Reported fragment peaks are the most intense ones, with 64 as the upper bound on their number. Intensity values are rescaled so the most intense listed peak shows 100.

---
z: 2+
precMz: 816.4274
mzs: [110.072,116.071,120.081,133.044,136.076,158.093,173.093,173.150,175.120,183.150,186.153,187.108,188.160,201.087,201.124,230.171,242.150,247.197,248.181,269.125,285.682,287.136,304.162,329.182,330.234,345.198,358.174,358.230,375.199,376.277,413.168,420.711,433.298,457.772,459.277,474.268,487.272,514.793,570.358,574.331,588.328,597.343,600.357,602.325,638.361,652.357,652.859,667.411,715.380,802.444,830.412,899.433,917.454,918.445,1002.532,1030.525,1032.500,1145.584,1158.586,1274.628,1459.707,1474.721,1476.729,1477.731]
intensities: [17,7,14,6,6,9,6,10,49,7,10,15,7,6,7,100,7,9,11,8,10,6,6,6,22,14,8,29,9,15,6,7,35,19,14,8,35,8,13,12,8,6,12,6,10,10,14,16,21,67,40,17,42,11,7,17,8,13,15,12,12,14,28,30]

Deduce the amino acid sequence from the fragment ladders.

Precursor m/z = 816.4274, charge = 2+, neutral mass = 1630.840 Da.

y series, read from the C-terminus, starting from water plus a proton (19.018):
y1 175.120: +156.102 = R
y2 304.162: +129.042 = E
y3 375.199: +71.037 = A
y4 474.268: +99.069 = V
y5 602.325: +128.057 = Q
y7 802.444: +200.119 = a gap that may be L/I + S, or T + V (this step gives no order)
y9 1032.500: +230.056 = perhaps D + D
y10 1145.584: +113.084 = L/I
y11 1274.628: +129.044 = E
End of the y ladder to MH+: 357.22 = Q with the terminal +229.16

b fragments, read from the N-terminus, starting with one proton (1.007):
b1 358.230: +357.223 = Q with the terminal +229.16
b2 487.272: +129.042 = E
b3 600.357: +113.085 = L/I
b4 715.380: +115.023 = perhaps D
b5 830.412: +115.032 = D
b7 1030.525: +200.113 = a gap that may be L/I + S, or T + V (this step gives no order)
b8 1158.586: +128.061 = Q

Partial sequence: [TMT6plex]-QEL[115.023]D[200.113]QVAER. Read L as L or I.

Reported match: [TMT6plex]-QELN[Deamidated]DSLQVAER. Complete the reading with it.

115.023 = N[Deamidated] (calculated 115.027)
200.113 = SL (calculated 200.116)
Its calculated mass is 1630.837 Da, and the precursor gives 1630.840.

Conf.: 99%
Interpreted peaks: 158.09 y1-NH3+; 173.09 int AE-CO; 175.12 y1+; 201.09 int AE; 201.12 int SL; 230.17 whole tag; 242.15 int LQ; 287.14 y2-NH3+; 304.16 y2+; 329.18 int SLQ; 330.23 a1+; 358.17 y3-NH3+; 358.23 b1+; 375.20 y3+; 459.28 a2+; 474.27 y4+; 487.27 b2+; 600.36 b3+; 602.33 y5+; 715.38 b4+; 802.44 y7+; 830.41 b5+; 899.43 b6-H2O+; 1002.53 a7+; 1030.53 b7+; 1032.50 y9+; 1145.58 y10+; 1158.59 b8+; 1274.63 y11+